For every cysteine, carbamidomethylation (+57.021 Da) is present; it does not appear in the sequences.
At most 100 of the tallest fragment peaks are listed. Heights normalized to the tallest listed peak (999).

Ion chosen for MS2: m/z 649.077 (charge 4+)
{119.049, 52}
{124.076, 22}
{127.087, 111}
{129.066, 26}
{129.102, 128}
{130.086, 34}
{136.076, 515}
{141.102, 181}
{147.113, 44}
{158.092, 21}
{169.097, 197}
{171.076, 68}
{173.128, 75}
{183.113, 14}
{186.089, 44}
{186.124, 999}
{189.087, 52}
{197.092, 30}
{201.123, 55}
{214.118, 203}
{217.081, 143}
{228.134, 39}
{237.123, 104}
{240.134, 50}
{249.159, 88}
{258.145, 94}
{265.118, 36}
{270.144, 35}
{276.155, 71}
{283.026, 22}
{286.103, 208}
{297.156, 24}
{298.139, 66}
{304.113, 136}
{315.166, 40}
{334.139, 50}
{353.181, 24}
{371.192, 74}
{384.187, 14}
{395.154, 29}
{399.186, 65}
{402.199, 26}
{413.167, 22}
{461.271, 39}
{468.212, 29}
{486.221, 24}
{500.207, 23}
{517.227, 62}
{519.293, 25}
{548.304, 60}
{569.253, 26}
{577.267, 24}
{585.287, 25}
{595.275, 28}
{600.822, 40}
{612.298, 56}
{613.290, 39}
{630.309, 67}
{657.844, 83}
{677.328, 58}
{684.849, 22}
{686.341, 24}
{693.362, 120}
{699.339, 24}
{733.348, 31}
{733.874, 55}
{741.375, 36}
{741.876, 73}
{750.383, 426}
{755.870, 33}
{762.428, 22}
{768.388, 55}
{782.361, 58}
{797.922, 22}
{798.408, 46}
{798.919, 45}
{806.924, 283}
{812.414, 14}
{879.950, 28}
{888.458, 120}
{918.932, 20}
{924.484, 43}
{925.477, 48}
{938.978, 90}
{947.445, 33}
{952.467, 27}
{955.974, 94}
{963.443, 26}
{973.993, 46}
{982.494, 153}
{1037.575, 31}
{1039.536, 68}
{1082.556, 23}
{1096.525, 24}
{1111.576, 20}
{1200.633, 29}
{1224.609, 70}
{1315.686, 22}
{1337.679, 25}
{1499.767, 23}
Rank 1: NVTDSLSTYINANYIRGYSGKEK 99%
Chemical formula: C113H177N31O39
Explained intensity: 72%
Cleavages seen: 19 of 22
Taxon: Homo sapiens
What each peak is:
129.102 → y1-H2O
130.086 → y1-NH3
136.076 → Y immonium
147.113 → y1
158.092 → int NA-CO
171.076 → int ST-H2O
173.128 → int VT-CO
183.113 → int VT-H2O
186.089 → int NA
186.124 → a2
189.087 → int ST
197.092 → b2-NH3
201.123 → int VT
214.118 → b2
217.081 → int TD
228.134 → int IN
237.123 → int TY-CO
258.145 → y2-H2O
265.118 → int TY
276.155 → y2
286.103 → int TDS-H2O
297.156 → b3-H2O
298.139 → b3-NH3
304.113 → int TDS
315.166 → b3
402.199 → int SGKE
413.167 → b4-NH3
461.271 → y4
517.227 → b5
519.293 → y9^2
548.304 → y5
600.822 → y10^2
612.298 → b6-H2O
630.309 → b6
657.844 → y11^2
684.849 → y12-NH3^2
693.362 → y12^2
741.375 → y13-H2O^2
741.876 → y13-NH3^2
750.383 → y13^2
768.388 → y7
797.922 → y14-H2O^2
798.408 → y14-NH3^2
806.924 → y14^2
879.950 → y15-NH3^2
888.458 → y15^2
924.484 → y8
938.978 → y16^2
963.443 → b9-H2O
982.494 → y17^2
1037.575 → y9
1082.556 → y19^2
1200.633 → y10
1499.767 → y13

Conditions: Species: Homo sapiens. Proteolysis was carried out with trypsin. The fragmentation method was HCD.